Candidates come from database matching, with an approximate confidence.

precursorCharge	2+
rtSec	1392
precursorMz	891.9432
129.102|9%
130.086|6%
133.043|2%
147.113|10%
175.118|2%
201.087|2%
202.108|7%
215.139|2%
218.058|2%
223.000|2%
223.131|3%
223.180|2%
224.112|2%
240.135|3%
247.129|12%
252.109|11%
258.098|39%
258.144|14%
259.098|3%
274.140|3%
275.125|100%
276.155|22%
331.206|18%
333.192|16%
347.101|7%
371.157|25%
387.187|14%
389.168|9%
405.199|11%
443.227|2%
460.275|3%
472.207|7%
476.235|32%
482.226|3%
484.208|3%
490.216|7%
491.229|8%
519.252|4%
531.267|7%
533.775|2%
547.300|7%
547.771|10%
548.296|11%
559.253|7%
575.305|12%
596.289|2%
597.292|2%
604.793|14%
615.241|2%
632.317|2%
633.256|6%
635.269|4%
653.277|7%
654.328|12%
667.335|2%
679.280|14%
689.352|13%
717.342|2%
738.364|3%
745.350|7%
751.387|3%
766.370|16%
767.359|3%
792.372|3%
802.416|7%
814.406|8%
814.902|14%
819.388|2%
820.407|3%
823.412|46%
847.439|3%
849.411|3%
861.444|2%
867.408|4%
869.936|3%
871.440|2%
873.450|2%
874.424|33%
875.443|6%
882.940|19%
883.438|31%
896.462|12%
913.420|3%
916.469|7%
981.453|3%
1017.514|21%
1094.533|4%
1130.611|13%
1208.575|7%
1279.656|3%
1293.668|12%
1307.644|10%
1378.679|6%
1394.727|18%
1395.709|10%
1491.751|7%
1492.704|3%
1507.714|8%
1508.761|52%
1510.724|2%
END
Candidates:
#1 HHNTYITNLNVAEEK	very high, 99%
Mods: none
Explained intensity: 72%
Bond coverage: 14 of 14
Source protein: Superoxide dismutase (PSYICH_LOCUS7452, A0A9P0CQ10)
Residues: 49-63
Taxon: Psylliodes chrysocephalus
Measured neutral mass: 1781.872 Da
Identified fragments: 129.10 is y1-H2O, 130.09 is y1-NH3, 147.11 is y1, 201.09 is internal AE, 215.14 is internal IT, 224.11 is internal HN-CO, 247.13 is a2, 252.11 is internal HN, 258.14 is y2-H2O, 275.13 is b2, 276.16 is y2, 371.16 is b3-H2O, 387.19 is y3-H2O, 389.17 is b3, 405.20 is y3, 443.23 is internal TNLN, 472.21 is b4-H2O, 476.24 is y4, 482.23 is b8-H2O²⁺, 490.22 is b4, 491.23 is b8²⁺, 547.77 is b9²⁺, 575.31 is y5, 596.29 is b10-NH3²⁺, 604.79 is b10²⁺, 635.27 is b5-H2O, 653.28 is b5, 654.33 is b11²⁺, 689.35 is y6, 738.36 is a6, 745.35 is b13-H2O²⁺, 766.37 is b6, 802.42 is y7, 814.41 is y14-H2O²⁺, 814.90 is y14-NH3²⁺, 823.41 is y14²⁺, 849.41 is b7-H2O, 867.41 is b7, 882.94 is precursor-H2O²⁺, 883.44 is precursor-NH3²⁺, 916.47 is y8, 981.45 is b8, 1017.51 is y9, 1094.53 is b9, 1130.61 is y10, 1208.58 is b10, 1279.66 is a11, 1293.67 is y11, 1307.64 is b11, 1378.68 is b12, 1394.73 is y12, 1491.75 is y13-NH3, 1507.71 is b13, 1508.76 is y13

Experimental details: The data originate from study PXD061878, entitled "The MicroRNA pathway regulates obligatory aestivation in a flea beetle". Source organism: Psylliodes chrysocephalus. Sample conditions: material: whole body, adult females (pool of 4). The digestion used trypsin. MS instrument: Q Exactive | fragmentation: HCD.